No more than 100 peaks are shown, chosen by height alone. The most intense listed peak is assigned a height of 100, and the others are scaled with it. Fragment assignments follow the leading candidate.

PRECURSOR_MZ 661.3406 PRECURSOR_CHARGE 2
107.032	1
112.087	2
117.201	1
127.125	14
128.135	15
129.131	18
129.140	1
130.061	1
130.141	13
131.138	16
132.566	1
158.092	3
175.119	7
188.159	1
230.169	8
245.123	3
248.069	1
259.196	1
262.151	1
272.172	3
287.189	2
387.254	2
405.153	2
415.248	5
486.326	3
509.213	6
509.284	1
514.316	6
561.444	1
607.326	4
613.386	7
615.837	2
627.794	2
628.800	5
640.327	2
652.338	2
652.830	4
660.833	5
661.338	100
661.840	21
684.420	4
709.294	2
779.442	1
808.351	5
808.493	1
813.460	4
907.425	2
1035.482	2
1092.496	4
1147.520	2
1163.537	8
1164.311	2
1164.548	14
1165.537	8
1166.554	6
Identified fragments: 175.119 y1 +R, 262.151 y2 +S, 509.213 y4 +SC(cam), 709.294 y6 +AE, 808.351 y7 +V, 907.425 y8 +V, 1035.482 y9 +Q, 287.189 b1 +(tmt)-G, 415.248 b2 +Q, 514.316 b3 +V, 613.386 b4 +V, 684.420 b5 +A, 813.460 b6 +E, 158.092 y1-NH3, 245.123 y2-NH3, 405.153 y3-NH3, 259.196 a1, 387.254 a2, 486.326 a3, 652.338 prec-H2O^2, 652.830 prec-NH3^2, 661.338 prec^2, 248.069 internal-SC(cam), 112.087 imm R-NH3, 230.169 intact tag, 127.125 tag reporter, 128.135 tag reporter, 129.131 tag reporter, 129.140 tag reporter, 130.141 tag reporter, 131.138 tag reporter, 661.840 prec^2 M+1
Assignment: (tmt)-GQVVAESC(cam)SR
P(correct): 99%
Mods: a TMT 6/10/11-plex tag on the N-terminus and carbamidomethylation on C8
Elemental formula: C50[13C]4H93N16[15N]O19S
Error: +0.6 ppm
Share of listed intensity explained: 78%
Protein: Sedoheptulokinase (SHPK, A0A8V1ANM6)

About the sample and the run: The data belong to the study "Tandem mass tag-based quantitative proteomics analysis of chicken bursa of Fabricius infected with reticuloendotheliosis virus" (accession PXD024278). Sampled organism(s): Gallus gallus. The protease used was trypsin. Acquisition details: instrument Q Exactive Plus, fragmentation HCD.